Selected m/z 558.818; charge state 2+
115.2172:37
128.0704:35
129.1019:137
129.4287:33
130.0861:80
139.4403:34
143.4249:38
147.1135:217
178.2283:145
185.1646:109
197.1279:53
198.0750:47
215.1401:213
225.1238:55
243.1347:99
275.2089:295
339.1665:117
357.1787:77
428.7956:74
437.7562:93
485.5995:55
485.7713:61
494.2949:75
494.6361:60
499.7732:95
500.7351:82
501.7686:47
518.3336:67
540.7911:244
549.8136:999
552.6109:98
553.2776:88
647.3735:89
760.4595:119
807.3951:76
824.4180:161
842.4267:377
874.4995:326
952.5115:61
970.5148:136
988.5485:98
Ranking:
1. ELNLEKDKK - 99%
Modified residues: none; Calculated monoisotopic mass: 1115.6186 Da; Matched intensity: 71%; Bonds covered: 7 of 8; Taxon: Mus musculus; Stretches of unproven order: K6-D7
Peak identities: 147.1135 is y1, 275.2089 is y2, 518.3336 is y4, 647.3735 is y5, 760.4595 is y6, 874.4995 is y7, 437.7562 is y7^2+, 494.2949 is y8^2+, 243.1347 is b2, 357.1787 is b3, 842.4267 is b7, 970.5148 is b8, 485.7713 is b8^2+, 129.1019 is y1-H2O, 130.0861 is y1-NH3, 225.1238 is b2-H2O, 339.1665 is b3-H2O, 824.4180 is b7-H2O, 952.5115 is b8-H2O, 215.1401 is a2, 549.8136 is p-H2O^2+

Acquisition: Derived from Mus musculus. The study examines how small extracellular vesicles released by pancreatic beta cells exposed to pro-inflammatory cytokines affect beta-cell function and islet inflammation. Proteomics compared small EVs from cytokine-treated and untreated MIN6 mouse beta cells. Recorded for this sample: strain: MIN6; material: small extracellular vesicles from beta cells; treatment: pro-inflammatory cytokines. Proteins were proteolysed with trypsin. Spectra were recorded on Orbitrap Fusion Lumos using HCD fragmentation.